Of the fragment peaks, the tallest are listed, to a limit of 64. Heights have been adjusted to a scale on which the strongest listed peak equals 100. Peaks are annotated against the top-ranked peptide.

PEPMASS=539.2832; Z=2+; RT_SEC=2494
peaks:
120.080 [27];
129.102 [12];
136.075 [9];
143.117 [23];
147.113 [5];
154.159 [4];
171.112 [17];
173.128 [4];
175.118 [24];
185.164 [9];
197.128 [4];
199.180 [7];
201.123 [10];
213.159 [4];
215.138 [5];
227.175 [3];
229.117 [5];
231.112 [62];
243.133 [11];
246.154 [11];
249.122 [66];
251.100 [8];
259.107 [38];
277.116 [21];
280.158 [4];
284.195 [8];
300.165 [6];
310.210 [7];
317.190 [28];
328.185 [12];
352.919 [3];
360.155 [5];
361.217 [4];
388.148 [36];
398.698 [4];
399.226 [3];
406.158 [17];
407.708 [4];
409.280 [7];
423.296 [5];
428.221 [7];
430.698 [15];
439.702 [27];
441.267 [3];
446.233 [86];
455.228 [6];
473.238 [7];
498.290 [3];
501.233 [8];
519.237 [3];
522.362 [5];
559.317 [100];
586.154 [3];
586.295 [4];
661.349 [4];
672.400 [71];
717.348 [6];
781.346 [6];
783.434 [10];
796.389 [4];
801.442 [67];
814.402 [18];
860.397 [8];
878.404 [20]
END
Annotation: y1 +R 175.12, y2 +A 246.15, y3 +A 317.19, y4 +E 446.23, y5 +I 559.32, y5++ 280.16, y6 +L 672.40, y7 +E 801.44, b2 +EF 277.12, b3 +E 406.16, b4 +L 519.24, y3-NH3 300.17, y4-H2O 428.22, y7-H2O 783.43, b2-H2O 259.11, b3-H2O 388.15, b4-H2O 501.23, a2 249.12, int LI-CO 199.18, int EL-CO 215.14, int LI 227.18, int EL 243.13, imm F 120.08
Candidates:
1) EFELIEAAR [99%]
Modified residues: none; Molecular formula: C48H76N12O16; Calculated monoisotopic mass: 1076.5502 Da; Error: +1.5 ppm; Explained intensity: 63%; Cleavages seen: 7 of 8; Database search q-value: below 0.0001; Protein match: Apical junction molecule ajm-1 (ajm-1, A0A1C3NSL9); Organism: Caenorhabditis elegans; Precursor neutral mass: 1076.552 Da

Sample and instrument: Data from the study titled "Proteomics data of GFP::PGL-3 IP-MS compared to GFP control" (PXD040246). The sample was prepared from Caenorhabditis elegans. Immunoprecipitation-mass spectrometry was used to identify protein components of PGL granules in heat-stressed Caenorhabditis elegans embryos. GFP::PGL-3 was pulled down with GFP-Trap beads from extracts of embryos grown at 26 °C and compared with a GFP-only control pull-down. The sample: material: embryos; treatment: heat stress (26 °C); extract: GFP-Trap immunoprecipitation. Digested with trypsin. Fragmentation was carried out by HCD, with Orbitrap Exploris 480 as the instrument.